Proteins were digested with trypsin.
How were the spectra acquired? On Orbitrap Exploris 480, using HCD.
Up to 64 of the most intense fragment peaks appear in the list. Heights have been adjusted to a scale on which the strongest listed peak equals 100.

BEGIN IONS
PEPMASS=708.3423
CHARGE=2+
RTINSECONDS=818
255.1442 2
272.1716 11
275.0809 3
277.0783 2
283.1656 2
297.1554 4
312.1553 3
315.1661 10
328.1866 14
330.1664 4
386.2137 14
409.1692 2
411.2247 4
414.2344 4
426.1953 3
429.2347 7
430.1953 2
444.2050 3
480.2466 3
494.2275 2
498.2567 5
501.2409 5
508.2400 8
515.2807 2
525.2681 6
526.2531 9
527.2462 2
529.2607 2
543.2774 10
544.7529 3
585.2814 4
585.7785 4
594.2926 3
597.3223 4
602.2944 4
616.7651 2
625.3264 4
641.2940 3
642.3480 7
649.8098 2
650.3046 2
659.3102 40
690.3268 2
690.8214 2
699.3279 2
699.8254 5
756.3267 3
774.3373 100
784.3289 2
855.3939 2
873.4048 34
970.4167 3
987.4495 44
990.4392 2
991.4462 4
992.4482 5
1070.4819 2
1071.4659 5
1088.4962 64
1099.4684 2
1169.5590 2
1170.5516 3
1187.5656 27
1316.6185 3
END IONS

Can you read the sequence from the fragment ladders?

The precursor at m/z 708.3423, charge 2+, has a neutral mass of 1414.670 Da.

y ladder as read from the C-terminus, with water plus a proton (19.018) as the base:
y2 272.1716: +253.1538 = a gap consistent with P + R
y3 386.2137: +114.0421 = N
y4 501.2409: +115.0272 = D
y5 602.2944: +101.0535 = T
y6 659.3102: +57.0158 = G
y7 774.3373: +115.0271 = D
y8 873.4048: +99.0675 = V
y9 987.4495: +114.0447 = N
y10 1088.4962: +101.0467 = T
y11 1187.5656: +99.0694 = V
y12 1316.6185: +129.0529 = E
Between the last y ion and the whole peptide (MH+): 99.06 = V

b series, read from the N-terminus, beginning at a proton (1.007):
b ion 328.1866: +327.1793 = an unread stretch
b ion 429.2347: +101.0481 = T
b ion 543.2774: +114.0427 = N
b ion 642.3480: +99.0706 = V

These steps get as far as VEVTNVDGTDN[253.1538], leaving the gaps open.

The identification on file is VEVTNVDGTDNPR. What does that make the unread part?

The gap of 253.1538 is PR, calculated 253.154.
Calculated mass 1414.669 Da; observed 1414.670 Da.

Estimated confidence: confident, 99%
Peaks accounted for: y2+ 272.1716, y3+ 386.2137, y4+ 501.2409, y5+ 602.2944, y6+ 659.3102, y7+ 774.3373, y8+ 873.4048, y9+ 987.4495, y9++ 494.2275, y10+ 1088.4962, y10++ 544.7529, y11+ 1187.5656, y12+ 1316.6185, b3+ 328.1866, b4+ 429.2347, b5+ 543.2774, b6+ 642.3480, y2-NH3+ 255.1442, y6-H2O+ 641.2940, y7-H2O+ 756.3267, y8-H2O+ 855.3939, y9-NH3+ 970.4167, y10-H2O+ 1070.4819, y10-NH3+ 1071.4659, y11-H2O+ 1169.5590, y11-H2O++ 585.2814, y11-NH3++ 585.7785, b4-H2O+ 411.2247, b5-H2O+ 525.2681, b5-NH3+ 526.2531, a5+ 515.2807, parent-NH3++ 699.8254, internal VTN-H2O 297.1554, internal EVT-H2O 312.1553, internal VTN 315.1661, internal EVT 330.1664, internal VTNV 414.2344, internal TNVD 430.1953